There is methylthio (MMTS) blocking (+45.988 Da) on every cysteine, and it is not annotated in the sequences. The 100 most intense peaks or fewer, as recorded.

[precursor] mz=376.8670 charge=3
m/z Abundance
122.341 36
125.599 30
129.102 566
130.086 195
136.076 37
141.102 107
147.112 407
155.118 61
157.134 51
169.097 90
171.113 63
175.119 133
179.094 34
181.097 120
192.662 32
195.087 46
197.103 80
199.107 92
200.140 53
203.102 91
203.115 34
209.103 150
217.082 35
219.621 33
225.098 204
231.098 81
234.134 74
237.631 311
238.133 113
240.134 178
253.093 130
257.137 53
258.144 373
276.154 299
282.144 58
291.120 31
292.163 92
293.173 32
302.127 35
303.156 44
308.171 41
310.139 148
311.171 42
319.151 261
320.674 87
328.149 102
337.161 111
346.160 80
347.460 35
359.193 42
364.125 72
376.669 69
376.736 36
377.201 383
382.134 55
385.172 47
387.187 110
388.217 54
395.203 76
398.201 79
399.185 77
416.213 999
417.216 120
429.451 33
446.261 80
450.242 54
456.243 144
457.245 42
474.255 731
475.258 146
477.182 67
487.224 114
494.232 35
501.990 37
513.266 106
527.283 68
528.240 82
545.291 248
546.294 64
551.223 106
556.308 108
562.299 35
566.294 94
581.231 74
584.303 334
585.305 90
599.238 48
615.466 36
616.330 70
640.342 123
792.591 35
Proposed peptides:
1. KASEPAAPTEK | 99%
Precursor mass error: -2.7 ppm
Backbone bonds with an ion: 7 of 10
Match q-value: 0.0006
Neutral mass: 1127.579 Da
Order not fixed by the main ion series: K1-A2, S3-E4, P8-T9
Marked peaks: 129.102 [y1-H2O], 130.086 [y1-NH3], 141.102 [int PA-CO], 147.112 [y1], 169.097 [int PA], 171.113 [int PT-CO], 181.097 [int PT-H2O], 199.107 [int PT], 200.140 [b2], 203.102 [int TE-CO], 217.082 [int SE], 231.098 [int TE], 237.631 [y4²⁺], 238.133 [y4²⁺ M+1], 240.134 [int PAA], 257.137 [b5²⁺], 258.144 [y2-H2O], 276.154 [y2], 310.139 [int PTE-H2O], 328.149 [int PTE], 359.193 [y3-H2O], 385.172 [int ASEP], 388.217 [a4], 398.201 [b4-H2O], 399.185 [b4-NH3], 416.213 [b4], 417.216 [b4 M+1], 456.243 [y4-H2O], 457.245 [y4-H2O M+1], 474.255 [y4], 475.258 [y4 M+1], 513.266 [b5], 527.283 [y5-H2O], 545.291 [y5], 546.294 [y5 M+1], 556.308 [a6], 566.294 [b6-H2O], 584.303 [b6], 585.305 [b6 M+1], 616.330 [y6]

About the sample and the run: The biological material was derived from Marchantia polymorpha. Digestion of the proteins employed trypsin. Precursors were fragmented using HCD; instrument: Orbitrap Exploris 480.